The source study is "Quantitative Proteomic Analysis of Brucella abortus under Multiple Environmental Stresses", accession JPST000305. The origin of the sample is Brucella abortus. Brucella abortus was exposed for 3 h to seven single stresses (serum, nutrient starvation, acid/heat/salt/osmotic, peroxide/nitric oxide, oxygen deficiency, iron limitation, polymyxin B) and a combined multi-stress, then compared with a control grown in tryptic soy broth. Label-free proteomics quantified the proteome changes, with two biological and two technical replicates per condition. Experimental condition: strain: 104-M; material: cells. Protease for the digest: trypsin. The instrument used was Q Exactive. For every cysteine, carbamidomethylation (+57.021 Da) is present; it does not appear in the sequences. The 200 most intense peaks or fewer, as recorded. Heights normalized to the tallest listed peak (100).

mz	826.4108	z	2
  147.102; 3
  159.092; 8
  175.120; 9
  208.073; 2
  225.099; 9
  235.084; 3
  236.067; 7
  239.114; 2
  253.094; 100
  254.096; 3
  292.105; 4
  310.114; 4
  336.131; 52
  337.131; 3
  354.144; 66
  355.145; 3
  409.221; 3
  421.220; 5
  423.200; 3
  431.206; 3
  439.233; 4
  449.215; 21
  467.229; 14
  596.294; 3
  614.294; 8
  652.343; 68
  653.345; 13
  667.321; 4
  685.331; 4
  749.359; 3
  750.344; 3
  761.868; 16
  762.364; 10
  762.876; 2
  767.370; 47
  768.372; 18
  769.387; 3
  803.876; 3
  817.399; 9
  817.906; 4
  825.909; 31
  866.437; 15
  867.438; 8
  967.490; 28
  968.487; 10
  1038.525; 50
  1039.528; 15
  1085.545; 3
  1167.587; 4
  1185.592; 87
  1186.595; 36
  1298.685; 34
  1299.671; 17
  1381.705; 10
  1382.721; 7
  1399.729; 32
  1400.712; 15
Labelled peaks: {"175.120": "y1", "409.221": "y3", "652.343": "y6", "767.370": "y7", "866.437": "y8", "967.490": "y9", "1038.525": "y10", "1185.592": "y11", "1298.685": "y12", "1399.729": "y13", "253.094": "b2", "354.144": "b3", "467.229": "b4", "614.294": "b5", "685.331": "b6", "749.359": "y7-H2O", "750.344": "y7-NH3", "1167.587": "y11-H2O", "1381.705": "y13-H2O", "235.084": "b2-H2O", "336.131": "b3-H2O", "449.215": "b4-H2O", "667.321": "b6-H2O", "225.099": "a2", "439.233": "a4", "817.399": "parent-H2O++", "239.114": "int(HT)", "254.096": "b2 iso1", "337.131": "b3-H2O iso1", "355.145": "b3 iso1", "653.345": "y6 iso1", "768.372": "y7 iso1", "817.906": "parent-H2O++ iso1", "867.438": "y8 iso1", "968.487": "y9 iso1", "1039.528": "y10 iso1", "1186.595": "y11 iso1"}
Likeliest peptide: DHTIFATVN[Deamidated]GSVSFR
Estimated confidence: secure
Modified residues: deamidation on N9; Chemical formula: C73H110N20O24; Mass error: +4.2 ppm; Intensity explained: 84%; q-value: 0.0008; Source protein: Large ribosomal subunit protein bL27 (rpmA, Q8VW58); Protein's organism: Brucella abortus; Observed mass: 1650.807 Da; Order not shown by the fragments: D1-H2, G10-V12, S13-F14